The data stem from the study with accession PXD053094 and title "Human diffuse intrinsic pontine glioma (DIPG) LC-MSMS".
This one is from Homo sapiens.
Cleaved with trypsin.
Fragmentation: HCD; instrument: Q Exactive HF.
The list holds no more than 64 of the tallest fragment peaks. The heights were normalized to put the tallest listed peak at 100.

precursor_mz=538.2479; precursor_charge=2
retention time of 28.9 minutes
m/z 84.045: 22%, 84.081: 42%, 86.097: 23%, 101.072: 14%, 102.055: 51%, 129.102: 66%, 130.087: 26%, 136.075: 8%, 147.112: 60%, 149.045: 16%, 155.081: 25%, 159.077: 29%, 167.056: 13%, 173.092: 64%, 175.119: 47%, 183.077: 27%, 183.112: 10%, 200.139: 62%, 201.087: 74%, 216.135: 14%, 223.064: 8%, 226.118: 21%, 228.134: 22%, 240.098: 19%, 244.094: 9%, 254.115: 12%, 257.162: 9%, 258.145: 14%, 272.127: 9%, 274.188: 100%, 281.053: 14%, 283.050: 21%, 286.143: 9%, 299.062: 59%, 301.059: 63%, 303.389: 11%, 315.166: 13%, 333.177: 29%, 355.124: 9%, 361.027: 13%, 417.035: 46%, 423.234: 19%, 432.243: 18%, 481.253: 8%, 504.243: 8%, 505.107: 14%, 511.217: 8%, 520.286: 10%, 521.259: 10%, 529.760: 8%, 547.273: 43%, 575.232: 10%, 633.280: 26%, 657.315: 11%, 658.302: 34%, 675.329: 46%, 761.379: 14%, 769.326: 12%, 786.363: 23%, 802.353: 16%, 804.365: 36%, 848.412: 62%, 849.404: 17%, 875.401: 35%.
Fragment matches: b2 at 201.087, y1-H2O at 129.102, a2 at 173.092, y1 at 147.112, a1 at 102.055, y5 at 675.329, y4 at 547.273, Imm-K-NH3 at 84.081, y6 at 804.365, y7 at 875.401, y5-NH3 at 658.302, y2 at 333.177, b2-H2O at 183.077, y1-NH3 at 130.087, y6-H2O at 786.363, Imm-E-H2O at 84.045, y3 at 432.243, Imm-Q at 101.072, y2-H2O at 315.166, b3-H2O at 254.115, y5-H2O at 657.315, b3 at 272.127, b5-H2O at 511.217
Suggested sequence: EAAEQDVE[+57.0215]K
Match confidence: very likely, 90%
Alternative assignments: none
Elemental formula: C43H70N12O20
Precursor mass error: -1.6 ppm
Intensity explained: 45%
Measured neutral mass: 1074.481 Da
Residues the ladder does not order: E1-A2